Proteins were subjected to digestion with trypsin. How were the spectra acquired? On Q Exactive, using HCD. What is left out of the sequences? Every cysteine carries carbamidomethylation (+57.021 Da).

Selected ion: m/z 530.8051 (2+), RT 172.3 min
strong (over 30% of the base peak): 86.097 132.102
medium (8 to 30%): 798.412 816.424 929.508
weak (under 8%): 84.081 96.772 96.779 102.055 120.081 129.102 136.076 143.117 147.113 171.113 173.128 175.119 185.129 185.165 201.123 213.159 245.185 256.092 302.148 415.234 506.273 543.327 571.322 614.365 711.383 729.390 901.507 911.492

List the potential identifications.
KGPFIADSLL
Confidence: 99%

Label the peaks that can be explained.
84.081 = imm(K-NH3); 86.097 = imm(L/I); 120.081 = imm(F); 132.102 = y1; 173.128 = internal-SL-CO; 185.129 = internal-IA; 201.123 = internal-SL; 245.185 = y2; 302.148 = internal-GPF; 415.234 = internal-GPFI; 543.327 = b5; 614.365 = b6; 711.383 = b7-H2O; 729.390 = b7; 798.412 = b8-H2O; 816.424 = b8; 901.507 = a9; 911.492 = b9-H2O; 929.508 = b9

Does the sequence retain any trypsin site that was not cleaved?
The missed-cleavage count is 1, with no cut after K1.

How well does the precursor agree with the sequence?
With a calculated m/z of 530.8055, the error comes to -0.8 ppm.

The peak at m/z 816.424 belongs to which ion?
Assignment for m/z 816.424: b8, i.e. the first 8 residues (KGPFIADS), charge 1+.